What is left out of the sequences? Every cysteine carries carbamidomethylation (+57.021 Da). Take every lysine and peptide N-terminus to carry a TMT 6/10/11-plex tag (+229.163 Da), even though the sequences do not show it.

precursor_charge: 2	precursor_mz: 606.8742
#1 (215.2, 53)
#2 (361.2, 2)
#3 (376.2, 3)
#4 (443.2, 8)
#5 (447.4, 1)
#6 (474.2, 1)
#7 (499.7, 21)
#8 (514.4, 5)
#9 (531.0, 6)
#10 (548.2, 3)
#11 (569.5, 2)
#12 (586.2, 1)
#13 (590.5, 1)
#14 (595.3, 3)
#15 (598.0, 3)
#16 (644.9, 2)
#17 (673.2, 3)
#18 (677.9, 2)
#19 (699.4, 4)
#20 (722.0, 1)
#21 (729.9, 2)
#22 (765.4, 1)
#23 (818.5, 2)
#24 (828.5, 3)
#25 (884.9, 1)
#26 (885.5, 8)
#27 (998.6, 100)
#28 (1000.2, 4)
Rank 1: ATALIEGLPV (confidence 99%)
Mods: only the fixed ones | Calculated monoisotopic mass: 1211.7328 Da | Precursor mass error: +0.8 ppm | Intensity explained: 72% | Bond coverage: 4 of 9 | Protein match: DUF541 domain-containing protein (PAPYR_2589, A0ABQ8UTR7) | Residues: 166-175 | Organism: Paratrimastix pyriformis | Peptide ends: one end was not made by the enzyme
Peak labels: y2 (215.2), y5 (514.4), b5 (699.4), b6 (828.5), b7 (885.5), b8 (998.6), precursor-18(2+) (598.0)

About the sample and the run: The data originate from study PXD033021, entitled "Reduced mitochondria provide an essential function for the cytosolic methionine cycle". The sample was prepared from Paratrimastix pyriformis. Sample conditions: material: cells; tmt channels: differential centrifugation subcellular fractions (LOPIT). Enzymatic digestion was performed using trypsin. Instrument used: Orbitrap Fusion. Fragmentation used: CID. Fragment tolerance: 0.5 m/z.